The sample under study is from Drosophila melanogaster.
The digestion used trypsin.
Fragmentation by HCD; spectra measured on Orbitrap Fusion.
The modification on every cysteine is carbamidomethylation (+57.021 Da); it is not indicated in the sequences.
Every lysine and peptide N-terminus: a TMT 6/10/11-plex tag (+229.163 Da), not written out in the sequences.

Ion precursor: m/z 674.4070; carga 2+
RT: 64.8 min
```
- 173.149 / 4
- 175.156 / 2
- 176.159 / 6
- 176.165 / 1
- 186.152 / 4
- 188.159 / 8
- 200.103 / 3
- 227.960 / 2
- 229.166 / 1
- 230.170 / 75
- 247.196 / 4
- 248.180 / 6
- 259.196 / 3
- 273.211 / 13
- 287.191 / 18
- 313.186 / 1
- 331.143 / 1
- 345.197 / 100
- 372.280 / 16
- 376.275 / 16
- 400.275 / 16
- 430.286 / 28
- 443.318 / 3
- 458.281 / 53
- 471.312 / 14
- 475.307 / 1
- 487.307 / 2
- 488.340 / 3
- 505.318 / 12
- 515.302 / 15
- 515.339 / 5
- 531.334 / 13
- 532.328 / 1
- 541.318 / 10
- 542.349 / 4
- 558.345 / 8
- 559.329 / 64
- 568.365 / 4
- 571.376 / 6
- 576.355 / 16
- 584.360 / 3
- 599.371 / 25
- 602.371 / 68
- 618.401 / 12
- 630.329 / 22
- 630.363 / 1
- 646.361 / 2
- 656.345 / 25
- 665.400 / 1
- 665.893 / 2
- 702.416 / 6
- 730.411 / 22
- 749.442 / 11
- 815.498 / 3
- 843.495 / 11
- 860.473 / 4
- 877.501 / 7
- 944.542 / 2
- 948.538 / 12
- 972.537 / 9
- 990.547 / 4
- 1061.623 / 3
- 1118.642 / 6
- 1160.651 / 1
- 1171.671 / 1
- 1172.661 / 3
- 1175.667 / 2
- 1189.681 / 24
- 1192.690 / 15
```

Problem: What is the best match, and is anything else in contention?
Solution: {"GIAQMIEK": 0.99}

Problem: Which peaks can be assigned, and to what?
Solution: 376.275 [y1], 505.318 [y2], 618.401 [y3], 749.442 [y4], 877.501 [y5], 948.538 [y6], 1061.623 [y7], 287.191 [b1], 400.275 [b2], 471.312 [b3], 599.371 [b4], 730.411 [b5], 843.495 [b6], 972.537 [b7], 487.307 [y2-H2O], 860.473 [y5-NH3], 259.196 [a1], 372.280 [a2], 443.318 [a3], 571.376 [a4], 702.416 [a5], 815.498 [a6], 944.542 [a7], 665.400 [parent-H2O^2], 665.893 [parent-NH3^2], 313.186 [int(IAQ)], 331.143 [int(AQM)], 230.170 [intact tag]

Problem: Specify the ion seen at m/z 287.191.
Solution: The ion b1 gives the peak at m/z 287.191; it corresponds to the first residue (G), charge 1+.

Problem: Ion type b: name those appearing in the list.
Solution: b1, b2, b3, b4, b5, b6 and b7.